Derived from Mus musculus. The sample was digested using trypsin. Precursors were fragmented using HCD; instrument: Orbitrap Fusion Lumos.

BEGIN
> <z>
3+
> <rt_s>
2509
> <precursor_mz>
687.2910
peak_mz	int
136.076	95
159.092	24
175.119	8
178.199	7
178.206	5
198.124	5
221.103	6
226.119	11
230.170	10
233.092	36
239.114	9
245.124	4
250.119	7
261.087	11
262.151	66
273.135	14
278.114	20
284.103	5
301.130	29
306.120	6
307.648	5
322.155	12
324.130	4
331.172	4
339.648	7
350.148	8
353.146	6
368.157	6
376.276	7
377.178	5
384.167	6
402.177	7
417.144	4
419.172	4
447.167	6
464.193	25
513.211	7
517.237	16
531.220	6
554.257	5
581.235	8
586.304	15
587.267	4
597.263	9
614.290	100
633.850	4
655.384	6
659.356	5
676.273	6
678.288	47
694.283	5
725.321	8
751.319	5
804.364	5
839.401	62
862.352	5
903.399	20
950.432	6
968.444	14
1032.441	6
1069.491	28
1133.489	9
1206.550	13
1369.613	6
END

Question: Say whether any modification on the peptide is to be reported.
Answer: Yes, specifically oxidation on M13.

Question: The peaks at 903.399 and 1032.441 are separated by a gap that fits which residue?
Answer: The two peaks differ by 129.042; this matches glutamate (E), residue mass 129.043.

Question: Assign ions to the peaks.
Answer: 136.076 imm(Y), 159.092 imm(W), 175.119 y1, 245.124 y2-NH3, 250.119 a2, 261.087 b2-NH3, 262.151 y2, 278.114 b2, 307.648 y6-CH4SO++, 339.648 y6++, 350.148 int HTE-H2O, 368.157 int HTE, 377.178 y3, 384.167 int YHT-H2O, 402.177 int YHT, 417.144 int PGM[+15.9949]D, 447.167 b3-NH3, 464.193 b3, 513.211 int WYY, 517.237 y5-CH4SO, 531.220 int YHTE, 581.235 y5, 614.290 y6-CH4SO, 678.288 y6, 839.401 y8-CH4SO, 903.399 y8, 968.444 y9-CH4SO, 1032.441 y9, 1069.491 y10-CH4SO, 1133.489 y10, 1206.550 y11-CH4SO, 1369.613 y12-CH4SO

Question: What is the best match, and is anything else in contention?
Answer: YNWYYHTEPQPGM[+15.9949]DSR [very likely, 95%]

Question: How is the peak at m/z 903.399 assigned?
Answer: m/z 903.399, ion y8, the last 8 residues (PQPGMDSR), charge 1+.